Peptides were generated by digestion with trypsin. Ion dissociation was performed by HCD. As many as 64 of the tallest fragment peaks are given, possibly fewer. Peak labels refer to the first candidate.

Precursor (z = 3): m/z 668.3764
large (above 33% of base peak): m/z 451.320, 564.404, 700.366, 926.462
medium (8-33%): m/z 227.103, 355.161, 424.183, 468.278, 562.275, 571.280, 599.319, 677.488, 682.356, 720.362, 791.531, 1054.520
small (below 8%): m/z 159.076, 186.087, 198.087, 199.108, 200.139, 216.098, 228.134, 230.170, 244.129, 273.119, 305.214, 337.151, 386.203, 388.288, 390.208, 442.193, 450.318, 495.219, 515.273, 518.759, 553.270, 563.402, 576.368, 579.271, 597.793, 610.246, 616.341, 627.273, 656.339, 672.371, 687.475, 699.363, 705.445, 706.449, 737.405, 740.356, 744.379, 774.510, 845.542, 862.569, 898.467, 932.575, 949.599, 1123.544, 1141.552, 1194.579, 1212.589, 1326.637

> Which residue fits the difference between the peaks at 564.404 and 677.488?
The gap is 113.084, which matches leucine or isoleucine (L/I), residue mass 113.084.

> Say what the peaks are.
mz,ion
451.320,y1 +K(+304.21)
564.404,y2 +L
677.488,y3 +L
791.531,y4 +N
862.569,y5 +A
949.599,y6 +S
468.278,b1 +(+304.21)-Y
599.319,b2 +M
700.366,b3 +T
926.462,b5 +PE
1054.520,b6 +Q
1141.552,b7 +S
1212.589,b8 +A
1326.637,b9 +N
774.510,y4-NH3
845.542,y5-NH3
932.575,y6-NH3
682.356,b3-H2O
1123.544,b7-H2O
1194.579,b8-H2O
672.371,a3
898.467,a5
159.076,int SA
186.087,int AN
198.087,int QS-H2O
199.108,int TP
200.139,int NL-CO
216.098,int QS
227.103,int PE
228.134,int NL
273.119,int SAN
337.151,int PEQ-H2O
355.161,int PEQ
386.203,int SANL
442.193,int PEQS
627.273,int PEQSAN
305.214,whole tag

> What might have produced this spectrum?
  (+304.21)-YMTPEQSANLLK(+304.21)	very strong, 99%